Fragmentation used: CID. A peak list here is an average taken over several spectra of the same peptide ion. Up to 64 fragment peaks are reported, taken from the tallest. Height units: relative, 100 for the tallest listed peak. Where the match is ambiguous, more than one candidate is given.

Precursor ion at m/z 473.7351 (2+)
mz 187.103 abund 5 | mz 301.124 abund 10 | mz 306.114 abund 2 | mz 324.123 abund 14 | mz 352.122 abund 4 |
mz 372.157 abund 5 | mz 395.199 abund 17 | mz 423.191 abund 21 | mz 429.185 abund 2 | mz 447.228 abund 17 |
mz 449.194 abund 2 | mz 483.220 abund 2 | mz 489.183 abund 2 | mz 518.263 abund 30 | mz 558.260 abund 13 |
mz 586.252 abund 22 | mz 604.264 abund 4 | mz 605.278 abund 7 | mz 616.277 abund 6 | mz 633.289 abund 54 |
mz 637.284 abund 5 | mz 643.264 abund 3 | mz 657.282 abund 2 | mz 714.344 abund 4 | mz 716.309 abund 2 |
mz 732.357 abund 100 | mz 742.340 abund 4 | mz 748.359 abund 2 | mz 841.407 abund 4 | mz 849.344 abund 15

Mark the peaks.
447.228 → y3+ +HYK
518.263 → y4+ +A
633.289 → y5+ +D
732.357 → y6+ +V
637.284 → b6+
714.344 → y6-H2O+
187.103 → a2+
301.124 → internal-HY
324.123 → internal-DAH
372.157 → internal-AHY
423.191 → internal-VDAH

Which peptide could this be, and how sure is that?
DVVDAHYK [confident, 99%]

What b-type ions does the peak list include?
b6.

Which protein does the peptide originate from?
Glutamine synthetase root isozyme 1 (GLN6, P38559), residues 170 to 177 (other genes whose proteins hold it: 1).

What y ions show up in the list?
y3, y4, y5 and y6.